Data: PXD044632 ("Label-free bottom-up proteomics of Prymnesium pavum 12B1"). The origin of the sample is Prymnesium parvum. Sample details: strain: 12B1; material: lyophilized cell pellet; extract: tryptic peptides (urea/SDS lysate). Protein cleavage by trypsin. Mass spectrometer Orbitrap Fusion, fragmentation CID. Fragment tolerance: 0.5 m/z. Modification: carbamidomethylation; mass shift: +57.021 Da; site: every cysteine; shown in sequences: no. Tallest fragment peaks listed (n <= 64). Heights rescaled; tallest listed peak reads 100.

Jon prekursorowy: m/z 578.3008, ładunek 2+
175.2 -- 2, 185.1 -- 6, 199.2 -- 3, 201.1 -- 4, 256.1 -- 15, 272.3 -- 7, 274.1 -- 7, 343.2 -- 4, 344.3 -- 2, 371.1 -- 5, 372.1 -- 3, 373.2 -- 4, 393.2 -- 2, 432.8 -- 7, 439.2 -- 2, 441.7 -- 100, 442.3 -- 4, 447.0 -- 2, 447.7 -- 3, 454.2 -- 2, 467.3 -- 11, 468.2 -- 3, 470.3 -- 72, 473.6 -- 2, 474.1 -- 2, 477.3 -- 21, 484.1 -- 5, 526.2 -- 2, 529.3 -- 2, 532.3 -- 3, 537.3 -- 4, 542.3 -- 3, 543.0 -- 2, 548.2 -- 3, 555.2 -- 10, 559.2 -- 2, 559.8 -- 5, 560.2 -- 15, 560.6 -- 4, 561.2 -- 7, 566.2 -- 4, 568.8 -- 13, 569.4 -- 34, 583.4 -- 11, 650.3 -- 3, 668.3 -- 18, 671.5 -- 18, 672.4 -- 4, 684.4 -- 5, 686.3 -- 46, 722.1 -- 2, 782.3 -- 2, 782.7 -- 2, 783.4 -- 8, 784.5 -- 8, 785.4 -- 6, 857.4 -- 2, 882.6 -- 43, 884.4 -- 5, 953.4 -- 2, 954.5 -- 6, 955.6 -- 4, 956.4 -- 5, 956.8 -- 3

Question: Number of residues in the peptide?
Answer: A total of 11 residues.

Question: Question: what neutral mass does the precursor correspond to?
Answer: 1154.587 Da. Working: subtract the proton mass 1.00728 from the m/z, then multiply by 2.

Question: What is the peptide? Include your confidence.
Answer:
  DSAPTTLPTPR, 0.99

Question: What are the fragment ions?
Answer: 272.3 y2; 373.2 y3; 470.3 y4; 583.4 y5; 684.4 y6; 882.6 y8; 441.7 y8^2+; 477.3 y9^2+; 274.1 b3; 371.1 b4; 686.3 b7; 783.4 b8; 884.4 b9; 185.1 b2-H2O; 256.1 b3-H2O; 454.2 b5-H2O; 555.2 b6-H2O; 668.3 b7-H2O; 343.2 a4; 569.4 prec-H2O^2+